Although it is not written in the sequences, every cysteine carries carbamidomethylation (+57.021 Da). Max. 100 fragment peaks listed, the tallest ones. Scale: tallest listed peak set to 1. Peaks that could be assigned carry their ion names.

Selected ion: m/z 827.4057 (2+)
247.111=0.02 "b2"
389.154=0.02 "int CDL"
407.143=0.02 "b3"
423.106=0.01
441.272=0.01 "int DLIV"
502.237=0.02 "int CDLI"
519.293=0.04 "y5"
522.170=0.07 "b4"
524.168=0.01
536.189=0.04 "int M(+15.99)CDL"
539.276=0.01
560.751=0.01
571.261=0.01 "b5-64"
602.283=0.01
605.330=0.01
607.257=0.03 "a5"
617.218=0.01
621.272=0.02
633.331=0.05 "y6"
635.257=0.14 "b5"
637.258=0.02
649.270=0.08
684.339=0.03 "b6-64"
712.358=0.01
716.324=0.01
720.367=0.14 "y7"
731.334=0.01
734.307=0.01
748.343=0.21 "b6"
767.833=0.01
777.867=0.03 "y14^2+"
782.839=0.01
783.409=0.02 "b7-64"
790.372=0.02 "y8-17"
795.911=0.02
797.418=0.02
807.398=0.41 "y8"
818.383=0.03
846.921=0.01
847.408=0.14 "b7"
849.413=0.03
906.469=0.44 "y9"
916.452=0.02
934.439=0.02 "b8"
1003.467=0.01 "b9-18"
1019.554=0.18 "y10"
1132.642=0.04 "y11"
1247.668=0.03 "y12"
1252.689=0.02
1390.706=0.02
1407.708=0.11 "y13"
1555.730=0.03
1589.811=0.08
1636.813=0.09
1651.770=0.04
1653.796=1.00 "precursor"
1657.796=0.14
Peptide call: VM(+15.99)CDLIVSSNTSGVR
Confidence: 0.99
Modified residues: oxidation on M2
Theoretical neutral mass: 1652.7862 Da
Bond coverage: 10 of 14
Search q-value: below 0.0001
Observed mass: 1652.797 Da
Residues whose order the peaks leave open: T11-R15

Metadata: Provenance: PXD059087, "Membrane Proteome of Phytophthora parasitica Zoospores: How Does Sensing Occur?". Source species: Phytophthora nicotianae. The sample: material: zoospore flagella membrane fraction; time: zoospore stage; medium: V8 liquid medium, then 2% water agar for 7 days, zoospores released in water; extract: membrane-enriched (Mem-PER), SDS-PAGE gel band in-gel tryptic digest. Digested with trypsin. The instrument was timsTOF Pro.